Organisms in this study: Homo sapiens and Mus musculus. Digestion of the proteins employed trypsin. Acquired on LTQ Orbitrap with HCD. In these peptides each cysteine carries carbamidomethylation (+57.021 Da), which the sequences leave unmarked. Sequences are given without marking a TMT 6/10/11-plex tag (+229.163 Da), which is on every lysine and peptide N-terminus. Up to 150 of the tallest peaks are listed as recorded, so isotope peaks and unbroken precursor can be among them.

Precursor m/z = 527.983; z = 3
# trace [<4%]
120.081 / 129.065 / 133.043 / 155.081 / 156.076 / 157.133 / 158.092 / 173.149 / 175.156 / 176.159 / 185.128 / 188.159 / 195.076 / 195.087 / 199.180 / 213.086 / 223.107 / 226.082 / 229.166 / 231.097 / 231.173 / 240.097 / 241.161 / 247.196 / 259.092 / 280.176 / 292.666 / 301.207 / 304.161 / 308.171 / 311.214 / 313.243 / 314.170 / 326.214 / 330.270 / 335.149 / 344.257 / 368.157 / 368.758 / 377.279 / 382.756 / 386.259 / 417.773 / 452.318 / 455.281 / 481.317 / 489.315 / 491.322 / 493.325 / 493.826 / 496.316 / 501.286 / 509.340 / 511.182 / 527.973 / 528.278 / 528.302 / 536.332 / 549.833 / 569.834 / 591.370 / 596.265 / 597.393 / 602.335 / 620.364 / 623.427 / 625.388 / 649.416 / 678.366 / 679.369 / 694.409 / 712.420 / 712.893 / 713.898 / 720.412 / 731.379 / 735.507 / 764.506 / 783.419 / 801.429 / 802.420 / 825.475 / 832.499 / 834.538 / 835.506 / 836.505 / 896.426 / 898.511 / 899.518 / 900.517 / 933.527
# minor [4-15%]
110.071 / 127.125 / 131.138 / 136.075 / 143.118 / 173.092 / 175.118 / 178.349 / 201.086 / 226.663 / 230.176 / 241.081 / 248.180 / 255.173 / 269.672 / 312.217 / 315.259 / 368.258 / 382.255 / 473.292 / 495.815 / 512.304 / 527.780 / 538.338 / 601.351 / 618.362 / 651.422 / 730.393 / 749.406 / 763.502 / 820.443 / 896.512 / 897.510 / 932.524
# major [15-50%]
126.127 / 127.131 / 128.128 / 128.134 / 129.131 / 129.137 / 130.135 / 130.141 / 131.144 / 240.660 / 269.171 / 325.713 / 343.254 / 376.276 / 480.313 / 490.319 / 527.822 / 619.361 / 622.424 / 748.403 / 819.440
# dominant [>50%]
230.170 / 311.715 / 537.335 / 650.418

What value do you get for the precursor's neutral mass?
M = (m/z − 1.00728) × 3 = 1580.927 Da.

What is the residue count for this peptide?
It contains 10 residues.

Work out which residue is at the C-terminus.
The residue is lysine (K).

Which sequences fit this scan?
IHGIIAEENK
How sure: confident, 99%

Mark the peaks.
{"376.28": "y1", "490.32": "y2", "619.36": "y3", "748.40": "y4", "819.44": "y5", "932.52": "y6", "343.25": "b1", "480.31": "b2", "240.66": "b2(2+)", "537.34": "b3", "269.17": "b3(2+)", "650.42": "b4", "325.71": "b4(2+)", "763.50": "b5", "382.26": "b5(2+)", "834.54": "b6", "417.77": "b6(2+)", "473.29": "y2-NH3", "601.35": "y3-H2O", "602.34": "y3-NH3", "730.39": "y4-H2O", "731.38": "y4-NH3", "801.43": "y5-H2O", "802.42": "y5-NH3", "315.26": "a1", "452.32": "a2", "509.34": "a3", "622.42": "a4", "735.51": "a5", "157.13": "internal IA-CO", "173.09": "internal AE-CO", "185.13": "internal IA", "195.09": "internal HG", "201.09": "internal AE", "231.10": "internal EE-CO", "241.08": "internal EE-H2O", "259.09": "internal EE", "308.17": "internal HGI", "314.17": "internal IAE", "110.07": "imm(H)", "230.17": "intact tag", "126.13": "reporter ion", "127.13": "reporter ion", "127.13": "reporter ion", "128.13": "reporter ion", "128.13": "reporter ion", "129.13": "reporter ion", "129.14": "reporter ion", "130.14": "reporter ion", "130.14": "reporter ion", "131.14": "reporter ion", "131.14": "reporter ion", "231.17": "intact tag iso1", "241.16": "b2(2+) iso1", "269.67": "b3(2+) iso1", "326.21": "b4(2+) iso1", "344.26": "b1 iso1", "377.28": "y1 iso1", "382.76": "b5(2+) iso1", "481.32": "b2 iso1", "491.32": "y2 iso1", "538.34": "b3 iso1", "620.36": "y3 iso1", "623.43": "a4 iso1", "651.42": "b4 iso1", "749.41": "y4 iso1", "764.51": "b5 iso1", "820.44": "y5 iso1", "933.53": "y6 iso1"}

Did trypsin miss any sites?
None present.

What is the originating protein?
TBC1 domain family member 9B (TBC1D9B, Q66K14, Homo sapiens), residues 115 to 124 (other genes whose proteins hold it: 1).